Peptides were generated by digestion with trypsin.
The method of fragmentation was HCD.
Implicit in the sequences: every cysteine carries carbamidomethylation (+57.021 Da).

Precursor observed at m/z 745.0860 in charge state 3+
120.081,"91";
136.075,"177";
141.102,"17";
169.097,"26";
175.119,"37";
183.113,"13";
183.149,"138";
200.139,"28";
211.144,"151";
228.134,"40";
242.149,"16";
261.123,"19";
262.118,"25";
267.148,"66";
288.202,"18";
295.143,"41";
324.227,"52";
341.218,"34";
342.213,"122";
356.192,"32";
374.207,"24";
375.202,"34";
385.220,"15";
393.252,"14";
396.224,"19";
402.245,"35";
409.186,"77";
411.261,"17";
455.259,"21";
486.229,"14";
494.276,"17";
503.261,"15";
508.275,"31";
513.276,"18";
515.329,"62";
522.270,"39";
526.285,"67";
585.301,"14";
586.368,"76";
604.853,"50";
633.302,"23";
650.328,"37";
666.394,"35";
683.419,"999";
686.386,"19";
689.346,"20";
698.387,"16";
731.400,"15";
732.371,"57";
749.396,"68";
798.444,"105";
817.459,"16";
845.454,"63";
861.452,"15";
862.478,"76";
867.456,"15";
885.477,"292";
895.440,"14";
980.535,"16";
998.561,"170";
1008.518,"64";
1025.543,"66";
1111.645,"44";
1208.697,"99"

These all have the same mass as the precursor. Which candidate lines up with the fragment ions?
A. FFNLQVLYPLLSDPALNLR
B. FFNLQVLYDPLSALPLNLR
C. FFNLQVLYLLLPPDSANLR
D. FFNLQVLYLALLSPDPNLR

Which one? A, FFNLQVLYPLLSDPALNLR.

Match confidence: 99%
Fragment ions: imm(F) (120.081), imm(Y) (136.075), internal-PA-CO (141.102), internal-PA (169.097), y(1) (175.119), internal-PL-CO (183.149), internal-NL-CO (200.139), internal-PL (211.144), internal-NL (228.134), internal-LQ (242.149), internal-YP (261.123), internal-FN (262.118), a(2) (267.148), y(2) (288.202), b(2) (295.143), internal-PLL (324.227), internal-LQV (341.218), y(6)++ (342.213), internal-NLQ (356.192), internal-LYP (374.207), internal-FNL (375.202), y(3)-NH3 (385.220), internal-PALN (396.224), y(3) (402.245), b(3) (409.186), internal-PLLS (411.261), internal-NLQV (455.259), a(4) (494.276), internal-FNLQ (503.261), y(4) (515.329), b(4) (522.270), internal-PLLSD (526.285), y(5) (586.368), y(11)++ (604.853), b(5)-NH3 (633.302), b(5) (650.328), y(6)-NH3 (666.394), y(6) (683.419), y(12)++ (686.386), b(6)-NH3 (732.371), b(6) (749.396), y(7) (798.444), b(7)-NH3 (845.454), b(7) (862.478), y(8) (885.477), y(9) (998.561), b(8)-NH3 (1008.518), b(8) (1025.543), y(10) (1111.645), y(11) (1208.697)